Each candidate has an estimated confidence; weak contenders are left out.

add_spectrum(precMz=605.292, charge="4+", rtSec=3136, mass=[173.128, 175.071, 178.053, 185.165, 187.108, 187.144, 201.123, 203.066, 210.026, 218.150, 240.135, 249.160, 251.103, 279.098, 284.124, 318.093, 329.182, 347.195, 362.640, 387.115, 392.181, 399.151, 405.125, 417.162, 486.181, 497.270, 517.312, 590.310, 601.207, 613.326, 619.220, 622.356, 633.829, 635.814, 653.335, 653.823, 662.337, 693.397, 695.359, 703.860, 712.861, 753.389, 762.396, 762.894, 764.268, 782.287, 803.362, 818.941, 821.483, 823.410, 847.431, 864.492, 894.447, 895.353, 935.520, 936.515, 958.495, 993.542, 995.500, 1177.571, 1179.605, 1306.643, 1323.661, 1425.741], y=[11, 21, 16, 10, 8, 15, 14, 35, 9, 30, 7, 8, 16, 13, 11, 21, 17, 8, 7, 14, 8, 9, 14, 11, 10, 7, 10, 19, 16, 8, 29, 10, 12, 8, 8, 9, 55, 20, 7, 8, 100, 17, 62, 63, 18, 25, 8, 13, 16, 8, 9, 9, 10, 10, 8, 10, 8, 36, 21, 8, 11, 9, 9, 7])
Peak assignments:
175.07,a2
187.11,internal SV
201.12,y2-NH3
203.07,b2
218.15,y2
251.10,internal DY-CO
279.10,internal DY
318.09,b3
329.18,y3-H2O
347.20,y3
387.12,b4-H2O
392.18,internal DYI
405.13,b4
417.16,internal DDSV
486.18,b5-H2O
497.27,y9++
590.31,y10++
601.21,b6-H2O
619.22,b6
622.36,y5
633.83,y11++
653.34,y12-H2O++
653.82,y12-NH3++
662.34,y12++
693.40,y6
703.86,y13-H2O++
712.86,y13++
753.39,y14-H2O++
762.40,y14++
762.89,y14++ iso1
764.27,b7-H2O
782.29,b7
818.94,y15++
821.48,y7
936.52,y8
993.54,y9
1179.61,y10
1306.64,y12-NH3
1323.66,y12
Candidate peptides: {"SDDSVDYIVTGSWGDKAFKEAK": 0.99}
PTMs: none
Chemical formula: C107H160N26O38
Calculated monoisotopic mass: 2417.1387 Da
Bonds covered: 17 of 21
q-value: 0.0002
Residues the ladder does not order: S1-D2, V5-D6, F18-K19, A21-K22

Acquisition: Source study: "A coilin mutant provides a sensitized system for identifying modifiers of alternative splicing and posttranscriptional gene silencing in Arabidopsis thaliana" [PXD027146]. Origin (species): Arabidopsis thaliana. The sample: strain: Col-0; material: seedlings; time: 2 weeks old. Protease for the digest: trypsin. Fragmentation was carried out by HCD, with Q Exactive as the instrument.